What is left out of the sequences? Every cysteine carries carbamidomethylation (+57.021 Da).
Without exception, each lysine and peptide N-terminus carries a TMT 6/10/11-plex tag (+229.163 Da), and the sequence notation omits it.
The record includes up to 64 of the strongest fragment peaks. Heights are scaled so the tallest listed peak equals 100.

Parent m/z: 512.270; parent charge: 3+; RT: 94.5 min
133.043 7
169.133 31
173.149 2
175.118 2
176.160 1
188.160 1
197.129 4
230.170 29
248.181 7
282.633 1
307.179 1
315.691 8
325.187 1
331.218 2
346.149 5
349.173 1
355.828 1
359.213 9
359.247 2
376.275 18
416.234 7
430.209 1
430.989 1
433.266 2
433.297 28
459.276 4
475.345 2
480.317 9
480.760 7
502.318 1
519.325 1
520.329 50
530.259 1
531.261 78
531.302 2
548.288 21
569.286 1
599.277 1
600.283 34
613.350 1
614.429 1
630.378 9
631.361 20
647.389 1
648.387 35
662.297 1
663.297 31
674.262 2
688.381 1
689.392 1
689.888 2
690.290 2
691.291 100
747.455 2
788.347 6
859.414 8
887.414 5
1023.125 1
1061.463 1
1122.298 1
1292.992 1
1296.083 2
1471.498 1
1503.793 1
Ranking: {"EGDCPVQSGK": "secure, 99%"}
Molecular formula: C58[13C]8H109N15[15N]2O22S
Theoretical neutral mass: 1533.7863 Da
Share of listed intensity explained: 79%
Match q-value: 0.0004
Protein match: Kininogen-1 (KNG1, P01042)
Location: 80-89
Precursor neutral mass: 1533.788 Da
Assigned peaks: imm. C(cam) 133.043; int. PV-CO 169.133; int. PV 197.129; cleaved tag 230.170; y4-H2O 2+ 315.691; int. PVQ 325.187; a1 331.218; b1 359.213; y1-NH3 359.247; y1 376.275; b2 416.234; y2 433.297; y3-H2O 502.318; y3 520.329; b3 531.261; y4-H2O 630.378; y4-NH3 631.361; y4 648.387; a4 663.297; b4 691.291; y5 747.455; b5 788.347; a6 859.414; b6 887.414

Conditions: This one is from Homo sapiens. Sample conditions: material: lung tissue; clinical group: never-smoker lung adenocarcinoma without EGFR or ALK alteration; extract: tryptic peptides, high-pH reversed-phase fraction, global proteome; fraction: 18. The enzyme used for digestion was trypsin. Spectra were acquired by HCD fragmentation; the instrument was Q Exactive.